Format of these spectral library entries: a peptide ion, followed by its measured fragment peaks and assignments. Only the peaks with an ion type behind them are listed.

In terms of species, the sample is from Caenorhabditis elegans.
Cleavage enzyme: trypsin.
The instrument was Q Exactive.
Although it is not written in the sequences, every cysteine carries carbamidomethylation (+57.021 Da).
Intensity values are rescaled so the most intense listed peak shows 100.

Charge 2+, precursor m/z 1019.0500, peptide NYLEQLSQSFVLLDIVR
(1646.914, 9) (y14)
(1517.849, 27) (y13)
(1389.795, 38) (y12)
(1276.725, 100) (y11)
(1189.684, 15) (y10)
(1061.629, 35) (y9)
(974.602, 30) (y8)
(728.464, 32) (y6)
(615.378, 14) (y5)
(520.238, 9) (b4)
(502.299, 33) (y4)
(391.197, 37) (b3)
(387.271, 26) (y3)
(374.172, 8) (b3-NH3)
(371.190, 6) (internal-LEQ)
(278.113, 39) (b2)
(250.119, 46) (a2)
(175.119, 8) (y1)
Assignment confidence: 0.99